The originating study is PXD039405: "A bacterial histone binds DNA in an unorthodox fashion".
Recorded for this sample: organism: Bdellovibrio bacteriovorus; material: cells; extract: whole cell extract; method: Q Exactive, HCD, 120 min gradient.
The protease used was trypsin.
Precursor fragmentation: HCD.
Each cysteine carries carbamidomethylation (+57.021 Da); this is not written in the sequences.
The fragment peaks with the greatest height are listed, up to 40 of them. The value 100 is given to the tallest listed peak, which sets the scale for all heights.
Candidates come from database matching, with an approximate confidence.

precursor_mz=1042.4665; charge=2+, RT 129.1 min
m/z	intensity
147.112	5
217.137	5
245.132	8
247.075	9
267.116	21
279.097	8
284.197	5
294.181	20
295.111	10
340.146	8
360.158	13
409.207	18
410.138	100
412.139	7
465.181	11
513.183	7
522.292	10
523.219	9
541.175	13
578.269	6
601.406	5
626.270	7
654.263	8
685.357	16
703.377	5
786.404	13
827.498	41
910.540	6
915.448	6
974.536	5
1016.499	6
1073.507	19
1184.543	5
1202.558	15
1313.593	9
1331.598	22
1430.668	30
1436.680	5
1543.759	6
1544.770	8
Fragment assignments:
147.112,y1+ +K
294.181,y2+ +F
409.207,y3+ +D
522.292,y4+ +L
685.357,y5+ +Y
786.404,y6+ +T
915.448,y7+ +E
1016.499,y8+ +T
1073.507,y9+ +G
1202.558,y10+ +E
1331.598,y11+ +E
1430.668,y12+ +V
1543.759,y13+ +I
295.111,b2+ +MY
410.138,b3+ +D
541.175,b4+ +M
654.263,b5+ +I
1184.543,y10-H2O+
1313.593,y11-H2O+
267.116,a2+
513.183,a4+
626.270,a5+
217.137,MI-CO internal
245.132,MI internal
247.075,DM internal
279.097,YD internal
360.158,DMI internal
523.219,YDMI internal
1544.770,y13+ isotope
Putative peptide: MYDMIVEEGTETYLDFK
How sure: tentative
Could also be: MYDMIVEEGTETYIDFK (tentative)